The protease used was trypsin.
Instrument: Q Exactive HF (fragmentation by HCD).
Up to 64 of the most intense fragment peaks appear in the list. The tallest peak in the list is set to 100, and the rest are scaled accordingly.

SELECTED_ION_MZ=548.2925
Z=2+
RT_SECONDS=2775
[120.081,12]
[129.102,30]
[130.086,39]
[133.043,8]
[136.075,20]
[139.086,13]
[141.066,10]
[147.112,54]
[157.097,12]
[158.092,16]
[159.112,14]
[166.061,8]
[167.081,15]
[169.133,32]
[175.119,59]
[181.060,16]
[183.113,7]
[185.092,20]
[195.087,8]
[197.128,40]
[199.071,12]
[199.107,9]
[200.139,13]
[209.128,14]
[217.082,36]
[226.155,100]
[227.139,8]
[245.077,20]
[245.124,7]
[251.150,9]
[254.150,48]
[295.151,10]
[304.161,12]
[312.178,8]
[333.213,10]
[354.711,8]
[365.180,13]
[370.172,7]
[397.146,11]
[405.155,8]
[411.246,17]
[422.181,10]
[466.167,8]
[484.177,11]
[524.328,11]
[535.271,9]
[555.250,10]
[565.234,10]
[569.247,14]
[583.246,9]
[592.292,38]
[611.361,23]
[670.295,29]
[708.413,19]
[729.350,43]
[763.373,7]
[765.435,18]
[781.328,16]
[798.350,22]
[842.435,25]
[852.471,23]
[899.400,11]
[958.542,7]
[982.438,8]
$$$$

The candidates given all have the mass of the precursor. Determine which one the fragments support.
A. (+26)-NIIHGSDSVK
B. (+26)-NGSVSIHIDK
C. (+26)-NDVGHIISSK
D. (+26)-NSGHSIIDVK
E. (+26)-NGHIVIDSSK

Answer: A
Number of matched b and y ions: 10 for A, 2 for B, 2 for C, 3 for D and 2 for E.

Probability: 85%
What each peak is: y1-H2O at 129.102 | y1-NH3 at 130.086 | b1 at 141.066 | y1 at 147.112 | a2 at 226.155 | b2 at 254.150 | y3 at 333.213 | y7++ at 365.180 | int HGSD at 397.146 | y5 at 535.271 | y6 at 592.292 | y7 at 729.350 | b7 at 763.373 | y8 at 842.435